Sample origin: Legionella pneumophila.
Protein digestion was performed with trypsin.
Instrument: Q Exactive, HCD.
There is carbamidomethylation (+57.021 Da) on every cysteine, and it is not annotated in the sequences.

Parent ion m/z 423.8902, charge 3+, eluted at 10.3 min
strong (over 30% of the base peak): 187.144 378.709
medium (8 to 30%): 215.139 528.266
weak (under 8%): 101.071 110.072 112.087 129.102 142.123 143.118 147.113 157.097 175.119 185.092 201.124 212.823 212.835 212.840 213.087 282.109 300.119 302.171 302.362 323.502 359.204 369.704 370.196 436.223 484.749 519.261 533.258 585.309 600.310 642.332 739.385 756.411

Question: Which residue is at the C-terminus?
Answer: Arginine (R)

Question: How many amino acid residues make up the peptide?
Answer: Number of residues: 12.

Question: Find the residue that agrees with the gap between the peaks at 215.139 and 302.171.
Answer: Difference 87.032, in line with serine (S) (residue mass 87.032).

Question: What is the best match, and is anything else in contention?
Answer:
1) TLSPDPGSRPSR (0.99)

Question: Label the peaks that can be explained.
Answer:
112.09: R-NH3 immonium
157.10: SP-CO internal
175.12: y1
185.09: SP internal
187.14: a2
201.12: LS internal
213.09: PD internal
215.14: b2
282.11: SPD-H2O internal
300.12: SPD internal
302.17: b3
323.50: y9+++
359.20: y3
369.70: y7-H2O++
370.20: y7-NH3++
378.71: y7++
436.22: y8++
484.75: y9++
519.26: y10-H2O++
528.27: y10++
585.31: y5-NH3
642.33: y6-NH3
739.39: y7-NH3
756.41: y7